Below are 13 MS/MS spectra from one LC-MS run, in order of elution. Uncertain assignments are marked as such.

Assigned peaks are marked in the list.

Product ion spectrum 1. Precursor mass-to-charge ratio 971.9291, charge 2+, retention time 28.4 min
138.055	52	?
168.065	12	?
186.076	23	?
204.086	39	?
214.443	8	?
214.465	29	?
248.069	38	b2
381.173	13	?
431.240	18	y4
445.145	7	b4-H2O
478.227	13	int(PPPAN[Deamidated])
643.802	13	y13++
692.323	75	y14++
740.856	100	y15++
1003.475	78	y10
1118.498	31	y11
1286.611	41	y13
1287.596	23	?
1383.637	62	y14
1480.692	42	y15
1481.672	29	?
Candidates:
1. SC[Carbamidomethyl]TNPPPAN[Deamidated]GGAQC[Carbamidomethyl]VGQAR [good]

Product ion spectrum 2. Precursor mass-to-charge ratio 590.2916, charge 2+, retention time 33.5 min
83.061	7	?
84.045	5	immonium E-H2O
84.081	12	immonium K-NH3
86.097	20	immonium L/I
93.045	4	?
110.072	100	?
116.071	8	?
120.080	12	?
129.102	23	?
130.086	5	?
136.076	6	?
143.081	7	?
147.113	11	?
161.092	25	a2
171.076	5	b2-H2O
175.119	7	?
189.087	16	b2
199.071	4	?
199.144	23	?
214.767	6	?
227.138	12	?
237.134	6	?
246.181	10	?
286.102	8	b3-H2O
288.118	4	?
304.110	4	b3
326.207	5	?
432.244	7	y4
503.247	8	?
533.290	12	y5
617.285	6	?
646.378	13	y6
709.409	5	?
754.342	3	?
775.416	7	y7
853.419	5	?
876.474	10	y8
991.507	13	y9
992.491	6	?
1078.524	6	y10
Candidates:
1. TSDTELTGKVE [firm]

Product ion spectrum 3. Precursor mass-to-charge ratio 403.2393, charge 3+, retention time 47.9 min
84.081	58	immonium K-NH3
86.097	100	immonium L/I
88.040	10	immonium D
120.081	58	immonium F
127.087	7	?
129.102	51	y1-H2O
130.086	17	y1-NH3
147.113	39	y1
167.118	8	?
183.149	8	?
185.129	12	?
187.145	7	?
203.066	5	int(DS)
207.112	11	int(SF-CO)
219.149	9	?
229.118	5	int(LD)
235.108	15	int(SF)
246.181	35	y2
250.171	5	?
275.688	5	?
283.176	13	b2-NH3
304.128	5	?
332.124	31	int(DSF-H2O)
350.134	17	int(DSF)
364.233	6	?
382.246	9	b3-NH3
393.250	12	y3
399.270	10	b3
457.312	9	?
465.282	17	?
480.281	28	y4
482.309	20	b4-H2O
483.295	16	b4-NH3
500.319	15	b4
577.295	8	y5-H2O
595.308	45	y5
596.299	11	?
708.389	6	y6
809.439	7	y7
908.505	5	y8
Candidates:
1. KK[Carbamyl]VTLDSFVK [speculative]
2. K[Carbamyl]KVTLDSFVK [speculative]
3. [Carbamyl]-KKVTLDSFVK [speculative]
The site of the modification is ambiguous.

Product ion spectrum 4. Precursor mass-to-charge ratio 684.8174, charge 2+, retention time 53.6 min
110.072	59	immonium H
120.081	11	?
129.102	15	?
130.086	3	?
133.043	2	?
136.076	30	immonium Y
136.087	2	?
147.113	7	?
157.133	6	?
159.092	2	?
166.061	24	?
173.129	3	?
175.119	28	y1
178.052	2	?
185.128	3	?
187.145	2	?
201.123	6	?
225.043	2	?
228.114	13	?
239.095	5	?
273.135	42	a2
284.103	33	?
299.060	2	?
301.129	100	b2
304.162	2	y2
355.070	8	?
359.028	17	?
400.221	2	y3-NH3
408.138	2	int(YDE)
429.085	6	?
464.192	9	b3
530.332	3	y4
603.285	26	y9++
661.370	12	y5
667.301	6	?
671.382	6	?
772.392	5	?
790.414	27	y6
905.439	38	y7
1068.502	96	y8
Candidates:
1. YHYDEMLLER [fair]

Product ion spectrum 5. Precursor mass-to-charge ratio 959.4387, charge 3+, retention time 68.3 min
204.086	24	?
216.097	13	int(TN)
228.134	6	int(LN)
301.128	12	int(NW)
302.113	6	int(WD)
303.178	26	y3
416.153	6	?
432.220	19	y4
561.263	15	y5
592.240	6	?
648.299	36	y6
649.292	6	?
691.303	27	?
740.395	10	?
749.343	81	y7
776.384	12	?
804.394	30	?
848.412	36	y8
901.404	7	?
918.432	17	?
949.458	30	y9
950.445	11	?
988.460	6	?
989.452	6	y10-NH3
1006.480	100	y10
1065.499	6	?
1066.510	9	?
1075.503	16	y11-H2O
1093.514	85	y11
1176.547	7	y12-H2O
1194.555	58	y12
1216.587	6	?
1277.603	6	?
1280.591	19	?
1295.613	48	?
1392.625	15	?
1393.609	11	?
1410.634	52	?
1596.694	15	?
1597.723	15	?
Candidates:
1. M[Oxidation]SDKKALNFTNWDN[Deamidated]TSGTVTSEEGAR [tentative]
2. M[Oxidation]SDKKALNFTN[Deamidated]WDNTSGTVTSEEGAR [speculative]
3. M[Oxidation]SDKKALN[Deamidated]FTNWDNTSGTVTSEEGAR [speculative]

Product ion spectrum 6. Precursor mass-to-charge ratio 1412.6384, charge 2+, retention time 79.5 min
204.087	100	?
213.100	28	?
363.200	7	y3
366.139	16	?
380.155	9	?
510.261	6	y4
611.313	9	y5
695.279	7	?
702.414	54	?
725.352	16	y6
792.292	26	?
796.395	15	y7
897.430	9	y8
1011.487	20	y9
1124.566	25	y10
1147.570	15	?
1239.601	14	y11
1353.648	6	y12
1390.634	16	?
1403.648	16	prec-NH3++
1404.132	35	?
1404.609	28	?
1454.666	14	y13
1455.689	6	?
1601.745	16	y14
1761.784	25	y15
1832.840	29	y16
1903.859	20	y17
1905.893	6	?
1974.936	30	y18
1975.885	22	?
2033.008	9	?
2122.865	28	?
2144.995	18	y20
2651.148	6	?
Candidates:
1. ANDTNYGLAAAC[Carbamidomethyl]FTNDLNTANTFTSR with an M+1 precursor [good]

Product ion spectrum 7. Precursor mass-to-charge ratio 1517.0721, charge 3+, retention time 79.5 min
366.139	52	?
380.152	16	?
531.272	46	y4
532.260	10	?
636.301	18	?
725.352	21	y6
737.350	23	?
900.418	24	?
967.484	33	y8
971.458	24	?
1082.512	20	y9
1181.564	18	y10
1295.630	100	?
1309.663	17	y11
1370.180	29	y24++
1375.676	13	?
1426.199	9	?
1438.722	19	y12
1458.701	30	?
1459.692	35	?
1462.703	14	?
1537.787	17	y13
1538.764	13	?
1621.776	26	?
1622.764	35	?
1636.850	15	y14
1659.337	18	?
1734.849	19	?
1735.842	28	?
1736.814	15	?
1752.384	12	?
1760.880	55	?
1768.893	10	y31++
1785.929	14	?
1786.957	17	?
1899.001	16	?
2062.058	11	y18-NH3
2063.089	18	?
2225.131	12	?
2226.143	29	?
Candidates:
1. VFTPGFSNYGEQIQ[Deamidated]LQPFTADETNNIVVEKVDLEGHPQMR [speculative]
2. VFTPGFSNYGEQIQLQ[Deamidated]PFTADETNNIVVEKVDLEGHPQMR [speculative]
3. VFTPGFSNYGEQ[Deamidated]IQLQPFTADETNNIVVEKVDLEGHPQMR [speculative]
4. VFTPGFSN[Deamidated]YGEQIQLQPFTADETNNIVVEKVDLEGHPQMR [speculative]

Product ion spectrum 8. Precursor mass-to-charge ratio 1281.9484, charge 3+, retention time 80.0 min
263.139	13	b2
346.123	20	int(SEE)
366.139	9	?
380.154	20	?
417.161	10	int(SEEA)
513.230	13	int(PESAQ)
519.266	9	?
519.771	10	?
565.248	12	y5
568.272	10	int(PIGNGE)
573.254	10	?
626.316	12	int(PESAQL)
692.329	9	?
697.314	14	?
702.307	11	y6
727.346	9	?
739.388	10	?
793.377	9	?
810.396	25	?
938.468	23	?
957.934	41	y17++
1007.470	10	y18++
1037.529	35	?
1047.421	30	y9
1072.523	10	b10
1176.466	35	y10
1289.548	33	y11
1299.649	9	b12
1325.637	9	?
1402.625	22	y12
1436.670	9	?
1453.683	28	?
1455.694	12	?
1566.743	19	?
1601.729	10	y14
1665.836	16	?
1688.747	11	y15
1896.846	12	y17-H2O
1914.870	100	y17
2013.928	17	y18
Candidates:
1. YVPIGNGEEIQVSEEAIVPESAQLLESEEHTDSDK with an M+2 precursor [good]

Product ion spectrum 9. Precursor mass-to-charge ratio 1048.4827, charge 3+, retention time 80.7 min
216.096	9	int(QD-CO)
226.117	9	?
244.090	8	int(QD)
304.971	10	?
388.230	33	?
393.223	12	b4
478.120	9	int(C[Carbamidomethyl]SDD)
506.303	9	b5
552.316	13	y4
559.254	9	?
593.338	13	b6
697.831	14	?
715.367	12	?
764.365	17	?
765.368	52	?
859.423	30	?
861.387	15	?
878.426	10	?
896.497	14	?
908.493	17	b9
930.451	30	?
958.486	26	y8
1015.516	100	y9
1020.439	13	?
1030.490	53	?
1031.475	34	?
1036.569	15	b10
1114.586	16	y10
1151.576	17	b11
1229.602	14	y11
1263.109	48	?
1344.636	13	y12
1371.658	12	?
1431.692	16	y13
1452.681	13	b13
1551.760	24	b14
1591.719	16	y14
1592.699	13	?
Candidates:
1. AALHISPFAQDWDVC[Carbamidomethyl]SDDVGGSYVTLYR with an M+1 precursor [good]

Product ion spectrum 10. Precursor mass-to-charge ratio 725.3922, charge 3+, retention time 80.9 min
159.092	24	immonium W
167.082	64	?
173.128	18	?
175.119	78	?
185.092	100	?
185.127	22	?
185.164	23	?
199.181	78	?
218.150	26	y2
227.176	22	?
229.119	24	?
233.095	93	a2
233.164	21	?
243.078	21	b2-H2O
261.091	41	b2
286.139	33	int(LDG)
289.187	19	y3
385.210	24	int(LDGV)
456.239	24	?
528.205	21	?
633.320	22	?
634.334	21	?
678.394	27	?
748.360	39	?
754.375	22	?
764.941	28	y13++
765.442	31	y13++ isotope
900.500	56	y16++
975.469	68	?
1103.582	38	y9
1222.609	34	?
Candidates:
1. EMLDGVLAIKKWEEELAAK with an M+1 precursor [good]

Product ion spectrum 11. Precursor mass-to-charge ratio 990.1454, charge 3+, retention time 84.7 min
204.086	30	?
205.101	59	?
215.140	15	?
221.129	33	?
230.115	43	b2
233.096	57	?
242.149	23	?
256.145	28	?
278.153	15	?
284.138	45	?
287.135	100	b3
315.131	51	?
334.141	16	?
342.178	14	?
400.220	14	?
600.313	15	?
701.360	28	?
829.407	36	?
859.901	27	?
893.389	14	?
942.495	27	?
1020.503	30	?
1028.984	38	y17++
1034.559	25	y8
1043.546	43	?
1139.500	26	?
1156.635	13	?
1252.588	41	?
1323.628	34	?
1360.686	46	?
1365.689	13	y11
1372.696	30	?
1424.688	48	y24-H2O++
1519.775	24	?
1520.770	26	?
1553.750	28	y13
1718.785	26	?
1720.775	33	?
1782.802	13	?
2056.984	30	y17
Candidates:
1. TQGMPWPLPFQMTSSEDQLFIDKDR with an M+1 precursor [good]

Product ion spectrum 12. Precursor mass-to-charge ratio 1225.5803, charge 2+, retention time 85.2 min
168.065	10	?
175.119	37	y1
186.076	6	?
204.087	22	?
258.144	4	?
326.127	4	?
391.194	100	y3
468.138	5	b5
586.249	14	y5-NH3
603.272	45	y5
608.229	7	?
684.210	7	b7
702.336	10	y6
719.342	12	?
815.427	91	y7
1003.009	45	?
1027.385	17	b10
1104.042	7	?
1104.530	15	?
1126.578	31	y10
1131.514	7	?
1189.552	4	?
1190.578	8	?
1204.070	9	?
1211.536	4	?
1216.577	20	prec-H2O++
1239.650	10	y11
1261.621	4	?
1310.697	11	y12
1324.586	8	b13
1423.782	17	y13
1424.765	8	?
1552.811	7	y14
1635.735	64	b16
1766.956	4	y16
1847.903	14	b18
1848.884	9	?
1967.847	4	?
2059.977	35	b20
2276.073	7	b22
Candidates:
1. GGESDSETIELALPVDLVPDSER plus a sodium ion in place of a proton (+21.982 Da), site not determined [good]

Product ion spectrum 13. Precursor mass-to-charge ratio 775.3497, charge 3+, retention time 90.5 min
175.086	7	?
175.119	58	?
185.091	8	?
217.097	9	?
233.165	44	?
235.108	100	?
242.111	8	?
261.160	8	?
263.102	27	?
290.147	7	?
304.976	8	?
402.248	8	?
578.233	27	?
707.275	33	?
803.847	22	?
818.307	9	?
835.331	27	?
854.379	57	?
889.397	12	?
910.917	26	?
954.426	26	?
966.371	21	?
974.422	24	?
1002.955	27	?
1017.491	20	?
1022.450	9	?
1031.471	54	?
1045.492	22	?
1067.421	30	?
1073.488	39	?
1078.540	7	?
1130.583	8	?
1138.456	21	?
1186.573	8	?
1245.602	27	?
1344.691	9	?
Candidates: unknown

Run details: Source species: Dreissena polymorpha. The study looks for immune proteins of the zebra mussel Dreissena polymorpha by exposing pooled hemolymph ex vivo for 4 h to the protozoan Cryptosporidium parvum or to RNA poly I:C (a virus mimic), against unexposed controls. Hemocytes and plasma were analysed separately by label-free shotgun proteomics, with five replicates per condition and compartment. The proteins had been digested by trypsin. Analysis was carried out on Q Exactive HF.